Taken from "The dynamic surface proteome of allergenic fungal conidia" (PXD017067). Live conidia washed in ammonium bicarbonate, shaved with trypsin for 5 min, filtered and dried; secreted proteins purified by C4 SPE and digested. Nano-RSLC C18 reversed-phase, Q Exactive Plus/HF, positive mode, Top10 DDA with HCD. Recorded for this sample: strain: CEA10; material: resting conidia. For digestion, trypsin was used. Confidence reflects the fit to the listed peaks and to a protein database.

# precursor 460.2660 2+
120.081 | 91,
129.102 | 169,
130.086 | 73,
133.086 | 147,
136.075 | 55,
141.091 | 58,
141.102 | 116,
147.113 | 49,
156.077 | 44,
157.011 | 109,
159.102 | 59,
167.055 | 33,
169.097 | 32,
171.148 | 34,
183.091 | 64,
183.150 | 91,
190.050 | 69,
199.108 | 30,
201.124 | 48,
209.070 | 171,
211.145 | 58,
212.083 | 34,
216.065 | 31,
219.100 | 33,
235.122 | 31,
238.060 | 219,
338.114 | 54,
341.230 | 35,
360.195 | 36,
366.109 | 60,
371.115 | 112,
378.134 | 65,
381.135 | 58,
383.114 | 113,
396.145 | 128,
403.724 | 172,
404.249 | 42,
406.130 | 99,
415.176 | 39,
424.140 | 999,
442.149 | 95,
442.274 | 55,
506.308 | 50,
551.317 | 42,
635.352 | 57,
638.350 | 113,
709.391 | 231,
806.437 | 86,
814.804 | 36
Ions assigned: 147.113 [y1 +K], 404.249 [y4 +SGL], 551.317 [y5 +F], 638.350 [y6 +S], 709.391 [y7 +A], 806.437 [y8 +P], 403.724 [y8++], 211.145 [b2 +LP], 129.102 [y1-H2O], 130.086 [y1-NH3], 183.150 [a2], 120.081 [immonium F]
Suggested sequence: LPASFSGLK
Estimated confidence: 99%
PTMs: none
Formula: C43H70N10O12
Precursor mass error: -0.0 ppm
Cleavages seen: 6 of 8
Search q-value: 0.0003
Peptide ends: one end was not made by the enzyme